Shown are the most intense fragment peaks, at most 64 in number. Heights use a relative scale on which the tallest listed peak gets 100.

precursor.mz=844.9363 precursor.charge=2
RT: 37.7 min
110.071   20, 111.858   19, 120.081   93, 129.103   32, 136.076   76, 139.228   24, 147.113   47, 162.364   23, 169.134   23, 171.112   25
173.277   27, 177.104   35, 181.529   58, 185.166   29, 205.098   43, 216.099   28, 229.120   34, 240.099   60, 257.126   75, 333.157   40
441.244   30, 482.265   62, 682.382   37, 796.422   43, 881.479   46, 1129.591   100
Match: GFQQVSFVNSIATYK - high
Modified residues: none
Molecular formula: C78H117N19O23
Monoisotopic mass: 1687.8570 Da
Error: +0.6 ppm
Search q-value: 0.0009
Protein's organism: Drosophila melanogaster
Measured neutral mass: 1687.858 Da
Order not fixed by the main ion series: G1-F2, Q4-V5, S6-V8, S10-I11, A12-Y14
Labelled peaks:
* 1129.591 = y10
* 120.081 = imm(F)
* 136.076 = imm(Y)
* 257.126 = internal-QQ
* 482.265 = y4
* 147.113 = y1
* 796.422 = y7
* 205.098 = b2
* 333.157 = b3
* 682.382 = y6
* 177.104 = a2
* 129.103 = y1-H2O

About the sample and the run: Sample: Drosophila melanogaster. Recorded for this sample: strain: Schneider 2 (S2) cells; material: cultured cells; medium: Sf-900II serum-free medium. The digestion used trypsin.